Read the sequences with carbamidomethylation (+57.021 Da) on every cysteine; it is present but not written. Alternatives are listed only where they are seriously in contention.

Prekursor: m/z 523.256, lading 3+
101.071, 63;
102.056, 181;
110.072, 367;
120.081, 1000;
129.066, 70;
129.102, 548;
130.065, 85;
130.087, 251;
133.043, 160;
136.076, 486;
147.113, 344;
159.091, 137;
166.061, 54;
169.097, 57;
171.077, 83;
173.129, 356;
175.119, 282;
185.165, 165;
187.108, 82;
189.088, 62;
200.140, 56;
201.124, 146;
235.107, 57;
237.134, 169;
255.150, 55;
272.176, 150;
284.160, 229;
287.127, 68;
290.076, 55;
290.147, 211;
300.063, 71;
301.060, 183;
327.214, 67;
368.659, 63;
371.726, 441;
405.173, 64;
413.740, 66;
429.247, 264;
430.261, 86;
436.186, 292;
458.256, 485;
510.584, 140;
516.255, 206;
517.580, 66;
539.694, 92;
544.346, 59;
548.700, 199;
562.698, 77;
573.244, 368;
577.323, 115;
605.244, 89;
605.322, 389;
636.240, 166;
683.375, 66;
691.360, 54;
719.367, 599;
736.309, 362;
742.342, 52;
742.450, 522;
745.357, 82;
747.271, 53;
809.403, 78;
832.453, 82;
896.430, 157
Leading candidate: RLGMFNIYHCEK
Confidence: 99%
Mods: only the fixed ones; Chemical formula: C69H106N20O18S2; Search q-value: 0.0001; Measured neutral mass: 1566.746 Da; Order taken from the database: R1-G3, C10-E11
Interpreted peaks:
147.113,y1
436.186,y3
573.244,y4
287.127,y4++
736.309,y5
368.659,y5++
327.214,b3
458.256,b4
605.322,b5
719.367,b6
832.453,b7
129.102,y1-H2O
130.087,y1-NH3
430.261,a4
517.580,parent-NH3+++
102.056,E immonium
110.072,H immonium
120.081,F immonium
133.043,C(cam) immonium
136.076,Y immonium

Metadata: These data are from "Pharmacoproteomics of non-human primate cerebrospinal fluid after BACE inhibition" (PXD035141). The sample derives from Macaca mulatta. The peptides come from proteins digested with trypsin. The spectra come from Q Exactive, and fragmentation was by HCD.